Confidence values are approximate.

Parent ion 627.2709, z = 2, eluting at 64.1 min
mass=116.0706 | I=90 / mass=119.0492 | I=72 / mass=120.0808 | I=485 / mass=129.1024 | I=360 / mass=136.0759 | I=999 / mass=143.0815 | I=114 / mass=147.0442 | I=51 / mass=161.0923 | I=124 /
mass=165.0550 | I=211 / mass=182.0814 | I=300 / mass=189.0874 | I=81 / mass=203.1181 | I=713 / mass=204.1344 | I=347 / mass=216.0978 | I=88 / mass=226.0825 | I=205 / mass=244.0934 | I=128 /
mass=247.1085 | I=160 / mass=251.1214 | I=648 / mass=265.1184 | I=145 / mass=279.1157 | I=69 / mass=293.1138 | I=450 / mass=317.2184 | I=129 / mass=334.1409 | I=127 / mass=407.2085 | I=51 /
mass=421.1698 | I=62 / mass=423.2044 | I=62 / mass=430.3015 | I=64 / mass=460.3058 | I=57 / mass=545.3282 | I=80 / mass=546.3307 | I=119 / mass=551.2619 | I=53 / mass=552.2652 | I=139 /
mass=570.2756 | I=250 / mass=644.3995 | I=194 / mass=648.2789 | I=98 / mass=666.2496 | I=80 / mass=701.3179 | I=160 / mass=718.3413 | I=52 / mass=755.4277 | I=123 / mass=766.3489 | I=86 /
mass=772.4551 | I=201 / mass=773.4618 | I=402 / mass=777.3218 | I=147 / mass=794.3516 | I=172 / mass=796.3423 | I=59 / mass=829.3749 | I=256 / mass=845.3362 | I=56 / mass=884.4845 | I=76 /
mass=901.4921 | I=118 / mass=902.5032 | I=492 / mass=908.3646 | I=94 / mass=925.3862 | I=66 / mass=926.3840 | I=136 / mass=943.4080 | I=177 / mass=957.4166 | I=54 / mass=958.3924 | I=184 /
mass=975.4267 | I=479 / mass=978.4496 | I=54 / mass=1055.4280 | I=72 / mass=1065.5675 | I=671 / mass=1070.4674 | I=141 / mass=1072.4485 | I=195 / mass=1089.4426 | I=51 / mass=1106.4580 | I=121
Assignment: FMKYMQNEY
Estimated confidence: 0.99
Modifications: none
Precursor error: +1.3 ppm
Share of listed intensity explained: 48%
Protein: Nitric oxide synthase, inducible (NOS2, P35228)
Organism: Homo sapiens
Neutral mass: 1252.527 Da
Residues whose order the peaks leave open: none
Peak labels:
mass=116.0706 | I=90 | annotation=unassigned / mass=119.0492 | I=72 | annotation=unassigned / mass=120.0808 | I=485 | annotation=F immonium / mass=129.1024 | I=360 | annotation=unassigned / mass=136.0759 | I=999 | annotation=Y immonium / mass=143.0815 | I=114 | annotation=unassigned / mass=147.0442 | I=51 | annotation=unassigned / mass=161.0923 | I=124 | annotation=unassigned /
mass=165.0550 | I=211 | annotation=unassigned / mass=182.0814 | I=300 | annotation=y1 / mass=189.0874 | I=81 | annotation=unassigned / mass=203.1181 | I=713 | annotation=unassigned / mass=204.1344 | I=347 | annotation=unassigned / mass=216.0978 | I=88 | annotation=NE-CO internal / mass=226.0825 | I=205 | annotation=NE-H2O internal / mass=244.0934 | I=128 | annotation=NE internal /
mass=247.1085 | I=160 | annotation=unassigned / mass=251.1214 | I=648 | annotation=a2 / mass=265.1184 | I=145 | annotation=unassigned / mass=279.1157 | I=69 | annotation=b2 / mass=293.1138 | I=450 | annotation=y2-H2O / mass=317.2184 | I=129 | annotation=unassigned / mass=334.1409 | I=127 | annotation=unassigned / mass=407.2085 | I=51 | annotation=b3 /
mass=421.1698 | I=62 | annotation=unassigned / mass=423.2044 | I=62 | annotation=MKY internal / mass=430.3015 | I=64 | annotation=unassigned / mass=460.3058 | I=57 | annotation=unassigned / mass=545.3282 | I=80 | annotation=unassigned / mass=546.3307 | I=119 | annotation=unassigned / mass=551.2619 | I=53 | annotation=KYMQ internal / mass=552.2652 | I=139 | annotation=b4-H2O /
mass=570.2756 | I=250 | annotation=b4 / mass=644.3995 | I=194 | annotation=unassigned / mass=648.2789 | I=98 | annotation=unassigned / mass=666.2496 | I=80 | annotation=y5-H2O / mass=701.3179 | I=160 | annotation=b5 / mass=718.3413 | I=52 | annotation=unassigned / mass=755.4277 | I=123 | annotation=unassigned / mass=766.3489 | I=86 | annotation=unassigned /
mass=772.4551 | I=201 | annotation=unassigned / mass=773.4618 | I=402 | annotation=unassigned / mass=777.3218 | I=147 | annotation=unassigned / mass=794.3516 | I=172 | annotation=unassigned / mass=796.3423 | I=59 | annotation=unassigned / mass=829.3749 | I=256 | annotation=b6 / mass=845.3362 | I=56 | annotation=unassigned / mass=884.4845 | I=76 | annotation=unassigned /
mass=901.4921 | I=118 | annotation=unassigned / mass=902.5032 | I=492 | annotation=unassigned / mass=908.3646 | I=94 | annotation=unassigned / mass=925.3862 | I=66 | annotation=unassigned / mass=926.3840 | I=136 | annotation=b7-NH3 / mass=943.4080 | I=177 | annotation=b7 / mass=957.4166 | I=54 | annotation=y7-H2O / mass=958.3924 | I=184 | annotation=y7-NH3 /
mass=975.4267 | I=479 | annotation=y7 / mass=978.4496 | I=54 | annotation=unassigned / mass=1055.4280 | I=72 | annotation=b8-NH3 / mass=1065.5675 | I=671 | annotation=unassigned / mass=1070.4674 | I=141 | annotation=unassigned / mass=1072.4485 | I=195 | annotation=b8 / mass=1089.4426 | I=51 | annotation=y8-NH3 / mass=1106.4580 | I=121 | annotation=y8

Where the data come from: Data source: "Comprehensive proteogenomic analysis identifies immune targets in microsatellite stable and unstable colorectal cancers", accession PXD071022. The sample was obtained from Homo sapiens. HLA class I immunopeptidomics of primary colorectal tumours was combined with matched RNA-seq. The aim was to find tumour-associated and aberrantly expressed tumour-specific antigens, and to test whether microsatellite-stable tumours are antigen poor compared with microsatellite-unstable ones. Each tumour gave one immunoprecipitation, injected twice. Recorded for this sample: material: primary tumor tissue (colon); clinical group: colorectal adenocarcinoma; extract: HLA class I peptides (W6/32 immunoprecipitation). The spectra come from peptides that were not subjected to protease digestion. Acquired on Orbitrap Ascend.